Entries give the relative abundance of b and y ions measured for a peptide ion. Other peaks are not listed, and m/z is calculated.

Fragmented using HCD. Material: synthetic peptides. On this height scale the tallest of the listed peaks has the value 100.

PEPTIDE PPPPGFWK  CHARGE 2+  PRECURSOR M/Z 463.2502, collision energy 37
828.440/19 = y7; 731.388/100 = y6; 634.335/71 = y5; 593.308/7 = b6; 537.282/13 = y4;
480.261/8 = y3; 446.240/4 = b5; 414.724/16 = y7++; 366.197/44 = y6++; 333.192/21 = y2;
317.671/12 = y5++; 195.113/21 = b2; 147.113/22 = y1

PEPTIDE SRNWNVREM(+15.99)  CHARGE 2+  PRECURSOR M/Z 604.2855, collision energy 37
1042.518/9 = b8; 964.431/31 = y7; 850.388/10 = y6; 757.374/54 = b6; 664.308/23 = y5;
658.306/100 = b5; 544.263/27 = b4; 521.763/51 = b8++; 457.241/92 = b7++; 451.197/14 = y3;
379.191/4 = b6++; 358.183/30 = b3; 329.656/11 = b5++; 295.096/5 = y2; 272.635/3 = b4++;
244.140/35 = b2; 166.053/49 = y1

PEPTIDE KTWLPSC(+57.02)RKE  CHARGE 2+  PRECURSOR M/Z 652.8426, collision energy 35
1176.583/20 = y9; 1075.535/23 = y8; 1029.530/2 = b8; 889.456/19 = y7; 873.429/1 = b7;
776.372/100 = y6; 679.319/4 = y5; 592.287/2 = y4; 588.795/4 = y9++; 579.316/3 = b9++;
538.271/3 = y8++; 529.313/7 = b4; 445.232/3 = y7++; 432.257/2 = y3; 416.229/2 = b3;
388.690/6 = y6++; 276.155/1 = y2; 230.150/7 = b2; 148.060/6 = y1